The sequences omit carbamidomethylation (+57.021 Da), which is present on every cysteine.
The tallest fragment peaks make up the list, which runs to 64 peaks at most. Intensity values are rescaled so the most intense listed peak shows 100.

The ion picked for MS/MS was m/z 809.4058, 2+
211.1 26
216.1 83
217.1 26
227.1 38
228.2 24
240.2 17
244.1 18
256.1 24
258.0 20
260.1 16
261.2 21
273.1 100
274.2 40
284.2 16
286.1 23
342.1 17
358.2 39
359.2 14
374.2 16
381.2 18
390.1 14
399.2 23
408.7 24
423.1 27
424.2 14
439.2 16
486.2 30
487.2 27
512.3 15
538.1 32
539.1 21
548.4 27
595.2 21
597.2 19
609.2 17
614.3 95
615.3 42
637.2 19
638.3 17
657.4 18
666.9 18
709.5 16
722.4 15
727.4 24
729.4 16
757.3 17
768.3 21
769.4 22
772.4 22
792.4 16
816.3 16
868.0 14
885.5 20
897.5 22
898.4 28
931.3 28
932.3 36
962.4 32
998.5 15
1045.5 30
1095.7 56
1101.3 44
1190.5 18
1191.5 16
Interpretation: SQGIGMLYMVDYLK, probability 0.99
Molecular formula: C73H116N16O21S2 | Monoisotopic mass: 1616.7942 Da | Precursor error: +1.7 ppm | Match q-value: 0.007 | Precursor neutral mass: 1616.797 Da | Residues whose order the peaks leave open: S1-Q2, I4-L7, L13-K14
Ions assigned: y2 (260.1) | y3 (423.1) | y4 (538.1) | y5 (637.2) | y6 (768.3) | y7 (931.3) | b2 (216.1) | b3 (273.1) | b3-NH3 (256.1) | a4 (358.2)

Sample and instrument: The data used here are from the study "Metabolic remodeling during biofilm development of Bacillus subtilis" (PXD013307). Organism: Bacillus subtilis subsp. subtilis NCIB 3610 = ATCC 6051 = DSM 10. The sample: strain: NCIB 3610; material: pellicle biofilm cells; time: 28 h. Peptides were generated by digestion with trypsin. How were the ions fragmented? By HCD. Low-resolution MS/MS; allow 0.5 m/z on fragment masses.